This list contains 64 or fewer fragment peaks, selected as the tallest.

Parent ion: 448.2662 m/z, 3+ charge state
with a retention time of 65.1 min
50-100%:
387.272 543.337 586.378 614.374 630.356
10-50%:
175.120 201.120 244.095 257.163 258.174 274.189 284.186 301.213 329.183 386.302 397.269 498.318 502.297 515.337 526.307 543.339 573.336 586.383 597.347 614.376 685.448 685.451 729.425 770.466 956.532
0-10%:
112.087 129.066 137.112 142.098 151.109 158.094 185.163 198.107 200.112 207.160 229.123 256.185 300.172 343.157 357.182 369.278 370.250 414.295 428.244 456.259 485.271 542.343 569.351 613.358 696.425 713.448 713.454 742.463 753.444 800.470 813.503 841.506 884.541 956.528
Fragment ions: y1 at 175.120 | y2 at 274.189 | y3 at 387.272 | y4 at 502.297 | y5 at 573.336 | y6 at 630.356 | y7 at 729.425 | y8 at 800.470 | b1 at 301.213 | b1^2 at 151.109 | b2 at 414.295 | b3 at 543.337 | b4 at 614.374 | b5 at 713.448 | b6 at 770.466 | b7 at 841.506 | b8 at 956.528 | y1-NH3 at 158.094 | y2-NH3 at 257.163 | y3-NH3 at 370.250 | y4-NH3 at 485.271 | y9-H2O^2 at 456.259 | b2-NH3 at 397.269 | b3-NH3 at 526.307 | b4-NH3 at 597.347 | b5-NH3 at 696.425 | b6-NH3 at 753.444 | a2 at 386.302 | a3 at 515.337 | a4 at 586.378 | a5 at 685.448 | a7 at 813.503 | internal-GA at 129.066 | internal-GAD at 244.095 | Imm-R-NH3 at 112.087
Candidate peptides:
1. (itraq4)-RLEAVGADIVR	firm, 99%
Modified residues: an iTRAQ 4-plex tag on the N-terminus | Formula: C55[13C]3H103N18[15N]O17 | Matched intensity: 71% | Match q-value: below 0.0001 | Protein: 4-hydroxy-3-methylbut-2-en-1-yl diphosphate synthase (flavodoxin) (ispG, B5EJF3) | Taxon: Acidithiobacillus ferrooxidans | Observed mass: 1341.777 Da

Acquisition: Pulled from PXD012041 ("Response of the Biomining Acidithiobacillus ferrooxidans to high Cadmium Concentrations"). The sample analysed here came from Acidithiobacillus ferrooxidans ATCC 53993. Experimental condition: strain: ATCC 53993; material: cells; itraq mix: control (114), adapted to 100 mM CdSO4 (115), 60 min shock in 75 mM CdSO4 (116). The digesting enzyme was trypsin. Run on TripleTOF 5600.